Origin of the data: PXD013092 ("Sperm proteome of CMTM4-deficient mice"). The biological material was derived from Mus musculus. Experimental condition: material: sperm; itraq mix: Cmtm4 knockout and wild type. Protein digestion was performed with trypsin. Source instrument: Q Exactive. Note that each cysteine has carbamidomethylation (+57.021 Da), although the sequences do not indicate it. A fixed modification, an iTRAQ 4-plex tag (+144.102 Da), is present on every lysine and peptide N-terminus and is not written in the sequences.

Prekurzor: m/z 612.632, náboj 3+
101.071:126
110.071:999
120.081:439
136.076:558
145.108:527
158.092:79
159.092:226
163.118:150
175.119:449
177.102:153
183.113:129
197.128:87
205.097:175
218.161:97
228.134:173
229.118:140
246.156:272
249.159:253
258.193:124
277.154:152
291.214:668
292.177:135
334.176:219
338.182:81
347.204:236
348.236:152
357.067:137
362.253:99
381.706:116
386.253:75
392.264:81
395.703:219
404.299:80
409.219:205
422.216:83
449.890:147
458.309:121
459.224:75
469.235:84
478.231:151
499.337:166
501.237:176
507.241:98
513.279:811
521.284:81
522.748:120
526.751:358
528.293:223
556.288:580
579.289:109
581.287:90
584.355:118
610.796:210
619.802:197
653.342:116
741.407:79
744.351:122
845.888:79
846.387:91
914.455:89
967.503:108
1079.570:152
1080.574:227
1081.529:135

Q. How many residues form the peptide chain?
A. The peptide is 15 residues long.

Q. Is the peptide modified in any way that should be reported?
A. No reportable modification.

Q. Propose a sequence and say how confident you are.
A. TYFPHFDVSHGSAQV - confident, 99%

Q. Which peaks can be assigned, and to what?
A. 246.156 b1, 409.219 b2, 556.288 b3, 653.342 b4, 395.703 b5 2+, 469.235 b6 2+, 526.751 b7 2+, 619.802 b9 2+, 228.134 y2-H2O, 229.118 y2-NH3, 610.796 b9-H2O 2+, 218.161 a1, 528.293 a3, 101.071 imm Q, 110.071 imm H, 120.081 imm F, 136.076 imm Y, 145.108 tag ion